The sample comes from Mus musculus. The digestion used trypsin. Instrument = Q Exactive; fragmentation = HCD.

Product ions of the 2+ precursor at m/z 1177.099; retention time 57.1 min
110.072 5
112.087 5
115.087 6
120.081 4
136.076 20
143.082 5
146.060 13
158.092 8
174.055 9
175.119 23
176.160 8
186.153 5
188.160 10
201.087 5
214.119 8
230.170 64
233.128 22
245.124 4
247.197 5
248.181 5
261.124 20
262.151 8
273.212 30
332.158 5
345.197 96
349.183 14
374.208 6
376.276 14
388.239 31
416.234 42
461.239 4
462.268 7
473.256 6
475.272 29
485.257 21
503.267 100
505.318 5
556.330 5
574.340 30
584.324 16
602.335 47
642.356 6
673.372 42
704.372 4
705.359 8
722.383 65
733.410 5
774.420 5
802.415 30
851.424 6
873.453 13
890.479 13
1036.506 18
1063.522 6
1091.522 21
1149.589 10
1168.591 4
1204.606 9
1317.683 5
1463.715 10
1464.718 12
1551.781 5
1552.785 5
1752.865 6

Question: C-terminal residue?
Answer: R (arginine).

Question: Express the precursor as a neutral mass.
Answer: 2352.183 Da, from (m/z − 1.00728) × 2.

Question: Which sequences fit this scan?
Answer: (tmt)-DASVAEAW(diox)LLGQEPYLSSR, probability 90%

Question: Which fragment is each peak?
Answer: 112.09 is imm. R-NH3, 136.08 is imm. Y, 158.09 is y(1)-NH3, 175.12 is y(1), 201.09 is internal AE, 230.17 is cleaved tag, 233.13 is internal PY-CO, 245.12 is y(2)-NH3, 261.12 is internal PY, 262.15 is y(2), 332.16 is y(3)-NH3, 345.20 is b(1), 349.18 is y(3), 374.21 is internal PYL, 388.24 is a(2), 416.23 is b(2), 461.24 is internal PYLS, 462.27 is y(4), 475.27 is a(3), 485.26 is b(3)-H2O, 503.27 is b(3), 574.34 is a(4), 584.32 is b(4)-H2O, 602.34 is b(4), 673.37 is b(5), 704.37 is y(6)-H2O, 705.36 is y(6)-NH3, 722.38 is y(6), 774.42 is a(6), 802.42 is b(6), 851.42 is y(7), 873.45 is b(7), 1036.51 is y(9), 1063.52 is a(8), 1091.52 is b(8), 1149.59 is y(10), 1168.59 is p-NH3 2+, 1204.61 is b(9), 1317.68 is b(10), 1463.72 is y(12)-NH3, 1464.72 is y(12)-NH3 iso1, 1551.78 is y(13), 1552.79 is y(13) iso1